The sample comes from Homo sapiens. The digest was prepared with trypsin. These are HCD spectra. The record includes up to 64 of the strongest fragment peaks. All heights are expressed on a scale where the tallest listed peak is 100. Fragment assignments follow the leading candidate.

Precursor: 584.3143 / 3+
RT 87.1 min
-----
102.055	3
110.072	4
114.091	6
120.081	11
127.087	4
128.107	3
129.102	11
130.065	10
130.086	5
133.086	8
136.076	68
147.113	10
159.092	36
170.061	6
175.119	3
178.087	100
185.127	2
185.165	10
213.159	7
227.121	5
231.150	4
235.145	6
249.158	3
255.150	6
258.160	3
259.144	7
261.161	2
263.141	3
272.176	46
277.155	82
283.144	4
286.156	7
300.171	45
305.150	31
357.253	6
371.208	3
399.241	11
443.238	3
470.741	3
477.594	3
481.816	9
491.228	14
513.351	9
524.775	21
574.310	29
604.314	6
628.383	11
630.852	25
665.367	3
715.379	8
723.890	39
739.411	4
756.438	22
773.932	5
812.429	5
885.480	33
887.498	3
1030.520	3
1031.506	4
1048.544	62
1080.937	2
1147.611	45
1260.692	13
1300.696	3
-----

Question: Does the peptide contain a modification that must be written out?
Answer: Yes: acetylation on the N-terminus.

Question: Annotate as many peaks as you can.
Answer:
ion	m/z
immonium E	102.055
y1-H2O	129.102
y1-NH3	130.086
immonium Y	136.076
y1	147.113
immonium W	159.092
a1	178.087
int LV-CO	185.165
int LV	213.159
int VY-CO	235.145
int VW-CO	258.160
int VY	263.141
int WL-CO	272.176
a2	277.155
int VW	286.156
int WL	300.171
b2	305.150
y3	357.253
int VWL	399.241
b3	491.228
y4	513.351
y8²⁺	524.775
y9²⁺	574.310
b4	604.314
y5	628.383
y10²⁺	630.852
y11-NH3²⁺	715.379
y11²⁺	723.890
y6-NH3	739.411
y6	756.438
y7	885.480
y8	1048.544
y9	1147.611
y10	1260.692

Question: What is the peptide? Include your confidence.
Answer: (ac)-YVWLVYEQDRPLK
Confidence in the match: very high

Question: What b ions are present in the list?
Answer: b2, b3 and b4.

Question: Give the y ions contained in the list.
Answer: y1, y3, y4, y5, y6, y7, y8, y9, y10 and y11.

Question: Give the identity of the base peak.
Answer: Ion: a1. m/z: 178.087. Corresponds to the first residue (Y), charge 1+, minus CO.